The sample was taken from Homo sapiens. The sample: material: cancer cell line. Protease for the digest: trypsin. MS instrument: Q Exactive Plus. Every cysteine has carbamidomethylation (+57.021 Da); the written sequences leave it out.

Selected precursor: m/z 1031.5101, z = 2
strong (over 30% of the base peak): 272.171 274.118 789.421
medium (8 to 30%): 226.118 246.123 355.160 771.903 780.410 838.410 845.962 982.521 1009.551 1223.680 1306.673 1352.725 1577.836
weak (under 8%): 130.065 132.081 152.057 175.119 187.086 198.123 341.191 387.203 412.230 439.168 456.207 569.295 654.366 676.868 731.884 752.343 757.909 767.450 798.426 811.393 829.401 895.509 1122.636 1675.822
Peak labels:
175.119: y1
198.123: int(PQ-CO)
226.118: int(PQ)
246.123: a2
272.171: y2
274.118: b2
341.191: y3-H3PO4
355.160: int(PQE)
387.203: b3
412.230: y4-H3PO4
439.168: y3
456.207: int(PQET)
569.295: int(PQETL)
654.366: y6-H3PO4
676.868: y12-H3PO4++
752.343: y6
767.450: y7-H3PO4
789.421: y14-H3PO4++
829.401: y14-H2O++
838.410: y14++
845.962: y15-H3PO4++
895.509: y8-H3PO4
982.521: parent-H3PO4++
1009.551: y9-H3PO4
1122.636: y10-H3PO4
1223.680: y11-H3PO4
1352.725: y12-H3PO4
1577.836: y14-H3PO4
1675.822: y14
Likeliest peptide: SWIPQETLNQINKAS(+79.97)PR
Chance of being right: 99%
PTMs: phosphorylation on S15
Calculated monoisotopic mass: 2061.0045 Da
Explained intensity: 86%
Protein match: Translocon-associated protein subunit alpha (SSR1, P43307)
Position in protein: 254-270
Species: Homo sapiens
Residues whose order the peaks leave open: S1-W2, P4-I11, N12-A14